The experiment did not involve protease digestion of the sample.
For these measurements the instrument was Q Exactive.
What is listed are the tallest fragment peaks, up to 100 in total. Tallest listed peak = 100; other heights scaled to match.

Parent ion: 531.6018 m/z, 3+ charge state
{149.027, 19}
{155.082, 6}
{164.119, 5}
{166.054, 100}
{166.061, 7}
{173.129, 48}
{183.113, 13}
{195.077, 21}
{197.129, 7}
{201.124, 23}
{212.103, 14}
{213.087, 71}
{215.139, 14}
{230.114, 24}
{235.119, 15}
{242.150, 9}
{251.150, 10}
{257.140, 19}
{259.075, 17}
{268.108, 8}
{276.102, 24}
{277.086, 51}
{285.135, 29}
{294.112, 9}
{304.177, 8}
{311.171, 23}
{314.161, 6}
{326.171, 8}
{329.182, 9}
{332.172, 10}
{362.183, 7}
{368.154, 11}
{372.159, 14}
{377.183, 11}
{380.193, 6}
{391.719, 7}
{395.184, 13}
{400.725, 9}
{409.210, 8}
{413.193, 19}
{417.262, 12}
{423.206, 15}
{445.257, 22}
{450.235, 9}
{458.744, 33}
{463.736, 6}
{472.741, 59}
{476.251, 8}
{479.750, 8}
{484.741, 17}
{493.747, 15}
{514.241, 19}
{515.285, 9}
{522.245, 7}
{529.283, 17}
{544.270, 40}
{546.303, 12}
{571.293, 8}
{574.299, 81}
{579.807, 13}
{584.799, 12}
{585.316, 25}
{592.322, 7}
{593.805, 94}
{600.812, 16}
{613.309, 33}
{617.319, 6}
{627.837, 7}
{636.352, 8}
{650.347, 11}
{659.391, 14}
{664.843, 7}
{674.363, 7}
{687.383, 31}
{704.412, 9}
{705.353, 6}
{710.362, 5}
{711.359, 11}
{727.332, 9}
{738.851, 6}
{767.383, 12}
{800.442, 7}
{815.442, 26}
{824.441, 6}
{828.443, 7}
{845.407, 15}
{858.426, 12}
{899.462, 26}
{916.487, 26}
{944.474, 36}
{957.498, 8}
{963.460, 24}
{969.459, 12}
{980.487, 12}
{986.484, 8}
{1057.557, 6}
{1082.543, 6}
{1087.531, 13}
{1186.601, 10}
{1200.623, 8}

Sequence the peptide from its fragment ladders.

The 3+ precursor at m/z 531.6018 corresponds to a neutral mass of 1591.784 Da.

The y series is read from the C-terminus and starts from water plus a proton (19.018):
y1 166.054: +147.036 = M(+15.99)
y2 294.112: +128.058 = Q
y? 980.487: +686.375 = an unresolved gap
From the last y ion to the whole peptide (MH+): 612.30 = an unresolved gap

b fragments, read from the N-terminus, starting with one proton (1.007):
b2 201.124: +200.117 = a gap that could be L/I + S, or T + V
b3 329.182: +128.058 = Q
b4 476.251: +147.069 = F
b5 613.309: +137.058 = H
b6 710.362: +97.053 = P
b8 944.474: +234.112 = a gap that could be A + Y, or F + S, or H + P
b9 1057.557: +113.083 = L/I
b10 1186.601: +129.044 = E
From the final b ion to the whole peptide (MH+ minus water): 388.18 = an unresolved gap

Between the cleavages of b 1186.601 and y 294.112, by the precursor mass: 113.09 = L/I

Partial sequence: <gap 200.117>QFHP<gap 234.112>LELQM[Oxidation]. L is written for L/I.

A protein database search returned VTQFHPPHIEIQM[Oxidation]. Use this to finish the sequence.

VT weighs 200.116, for the gap of 200.117.
PH weighs 234.112, for the gap of 234.112.
The whole peptide comes to 1591.782 Da, against 1591.784 measured.

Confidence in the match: secure, 99%
Annotated peaks: y1 at 166.054, y2 at 294.112, y8 at 980.487, b2 at 201.124, b3 at 329.182, b4 at 476.251, b5 at 613.309, b6 at 710.362, b8 at 944.474, b8^2+ at 472.741, b9 at 1057.557, b9^2+ at 529.283, b10 at 1186.601, b10^2+ at 593.805, b11^2+ at 650.347, y2-64 at 230.114, y2-18 at 276.102, y2-17 at 277.086, y8-64 at 916.487, y8-17 at 963.460, y10-64 at 1200.623, y12-17^2+ at 738.851, b2-18 at 183.113, b3-18 at 311.171, b8-18^2+ at 463.736, b10-18^2+ at 584.799, a2 at 173.129, a5 at 585.316, int HPP at 332.172, int HIE-18 at 362.183, int TQF at 377.183, int HIE at 380.193, int QFH at 413.193, int PPHI at 445.257, int TQFH at 514.241, int PPHIE at 574.299, int PPHIEI at 687.383